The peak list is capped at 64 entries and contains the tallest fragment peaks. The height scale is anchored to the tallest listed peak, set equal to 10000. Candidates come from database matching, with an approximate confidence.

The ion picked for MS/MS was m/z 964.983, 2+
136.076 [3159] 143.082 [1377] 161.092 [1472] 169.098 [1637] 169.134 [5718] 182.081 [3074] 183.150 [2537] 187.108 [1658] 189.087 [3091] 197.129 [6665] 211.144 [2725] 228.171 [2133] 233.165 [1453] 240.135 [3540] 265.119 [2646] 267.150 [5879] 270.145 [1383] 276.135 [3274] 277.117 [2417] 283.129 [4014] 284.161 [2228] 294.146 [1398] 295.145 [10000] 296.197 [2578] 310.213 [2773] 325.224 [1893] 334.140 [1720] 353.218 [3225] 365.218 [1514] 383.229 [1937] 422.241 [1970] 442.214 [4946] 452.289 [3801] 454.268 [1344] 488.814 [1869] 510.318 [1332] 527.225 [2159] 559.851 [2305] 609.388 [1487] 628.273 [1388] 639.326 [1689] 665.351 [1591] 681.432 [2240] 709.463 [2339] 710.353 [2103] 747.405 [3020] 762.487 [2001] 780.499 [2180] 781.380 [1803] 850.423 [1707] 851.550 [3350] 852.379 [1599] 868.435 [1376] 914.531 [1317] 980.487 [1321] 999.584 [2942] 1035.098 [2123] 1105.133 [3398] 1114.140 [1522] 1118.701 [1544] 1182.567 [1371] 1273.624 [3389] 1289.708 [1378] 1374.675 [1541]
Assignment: FFFITPYHEPEVKQF (prob. 0.99)
Modified residues: none
Share of listed intensity explained: 29%
Cleavages seen: 7 of 14
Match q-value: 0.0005
Organism: Hermetia illucens
Residues the ladder does not order: P6-E9, P10-V12, Q14-F15
Marked peaks: 294.146 y2 | 422.241 y3 | 747.405 y6 | 1273.624 y10 | 1374.675 y11 | 295.145 b2 | 442.214 b3 | 1182.567 b9 | 276.135 y2-H2O | 277.117 y2-NH3 | 267.150 a2 | 454.268 internal-PEVK | 527.225 internal-PYHE | 136.076 Imm-Y

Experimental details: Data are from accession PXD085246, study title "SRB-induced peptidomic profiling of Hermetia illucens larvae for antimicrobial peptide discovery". The sample was taken from Hermetia illucens. Experimental condition: material: whole larvae; time: fifth-instar larvae, 24 h after challenge; treatment: untreated control; extract: 8 M urea lysate, ultrafiltration filtrate (peptides). Note that the peptides were measured with no protease digestion. Recorded with HCD fragmentation (instrument: Q Exactive HF-X).